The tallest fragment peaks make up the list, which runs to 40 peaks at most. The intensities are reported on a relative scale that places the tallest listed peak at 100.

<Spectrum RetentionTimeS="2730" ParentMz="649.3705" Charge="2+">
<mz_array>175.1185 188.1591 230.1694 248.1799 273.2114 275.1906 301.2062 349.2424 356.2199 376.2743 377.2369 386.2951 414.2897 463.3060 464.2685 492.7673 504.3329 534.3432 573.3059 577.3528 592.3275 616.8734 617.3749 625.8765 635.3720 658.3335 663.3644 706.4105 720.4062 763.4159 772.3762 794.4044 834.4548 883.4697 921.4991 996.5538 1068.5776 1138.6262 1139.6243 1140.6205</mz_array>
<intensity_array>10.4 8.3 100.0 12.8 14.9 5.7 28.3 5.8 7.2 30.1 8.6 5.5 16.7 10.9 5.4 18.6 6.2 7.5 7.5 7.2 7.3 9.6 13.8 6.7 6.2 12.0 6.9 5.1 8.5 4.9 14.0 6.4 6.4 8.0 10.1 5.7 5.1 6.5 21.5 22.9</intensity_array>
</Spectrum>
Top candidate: (+229.16)-FSQAMQK(+229.16)
Certainty: very strong
Formula: C52[13C]8H98N12[15N]2O15S
Theoretical neutral mass: 1296.7266 Da
Error: -0.1 ppm
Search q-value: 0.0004
Source protein: Tyrosine-protein kinase Abl (Abl, P00522)
Protein positions: 1297-1303
Organism: Drosophila melanogaster
Labelled peaks: 376.2743: y1 | 504.3329: y2 | 635.3720: y3 | 706.4105: y4 | 921.4991: y6 | 377.2369: b1 | 464.2685: b2 | 592.3275: b3 | 663.3644: b4 | 794.4044: b5 | 349.2424: a1 | 230.1694: cleaved tag

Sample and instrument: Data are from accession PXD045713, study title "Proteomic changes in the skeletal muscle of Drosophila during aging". The sample was taken from Drosophila melanogaster. Sample conditions: run type: fraction series; strain: w1118; material: thorax (skeletal muscle), male; mixed conditions: age 1 week and 8 weeks; fraction: 5. Proteolytic enzyme: trypsin. Fragmentation by HCD; spectra measured on Orbitrap Fusion.